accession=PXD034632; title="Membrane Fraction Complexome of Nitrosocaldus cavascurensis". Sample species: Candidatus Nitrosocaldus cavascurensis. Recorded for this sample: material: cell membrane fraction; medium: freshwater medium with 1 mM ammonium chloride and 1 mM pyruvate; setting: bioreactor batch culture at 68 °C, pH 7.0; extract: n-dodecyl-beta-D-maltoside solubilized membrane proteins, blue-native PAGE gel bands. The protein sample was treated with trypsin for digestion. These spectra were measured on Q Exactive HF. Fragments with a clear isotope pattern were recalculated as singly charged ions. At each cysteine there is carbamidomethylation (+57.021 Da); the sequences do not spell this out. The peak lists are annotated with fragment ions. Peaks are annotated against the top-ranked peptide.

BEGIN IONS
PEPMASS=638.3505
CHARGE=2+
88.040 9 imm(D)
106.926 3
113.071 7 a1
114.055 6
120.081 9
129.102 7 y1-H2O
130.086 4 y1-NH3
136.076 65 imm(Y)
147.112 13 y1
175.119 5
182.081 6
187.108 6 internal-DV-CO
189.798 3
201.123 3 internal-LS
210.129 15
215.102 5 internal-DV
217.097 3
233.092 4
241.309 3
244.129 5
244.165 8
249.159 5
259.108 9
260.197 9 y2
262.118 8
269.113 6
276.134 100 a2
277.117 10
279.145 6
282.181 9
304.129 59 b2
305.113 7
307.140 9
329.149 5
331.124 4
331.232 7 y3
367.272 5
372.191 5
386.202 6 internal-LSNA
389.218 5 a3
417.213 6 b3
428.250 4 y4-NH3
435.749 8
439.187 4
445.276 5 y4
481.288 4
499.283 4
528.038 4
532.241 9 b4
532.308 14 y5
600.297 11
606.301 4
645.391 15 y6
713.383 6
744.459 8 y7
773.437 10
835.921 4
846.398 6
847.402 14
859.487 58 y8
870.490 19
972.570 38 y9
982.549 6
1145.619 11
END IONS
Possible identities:
1) [+26.0157]-NYLDVLSNAIK: very likely
Modified residues: an acetaldehyde adduct on the N-terminus | Mass error: -0.5 ppm | Explained intensity: 63% | Bonds covered: 9 of 10 | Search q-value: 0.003 | Protein's organism: Candidatus Nitrosocaldus | Neutral mass: 1274.686 Da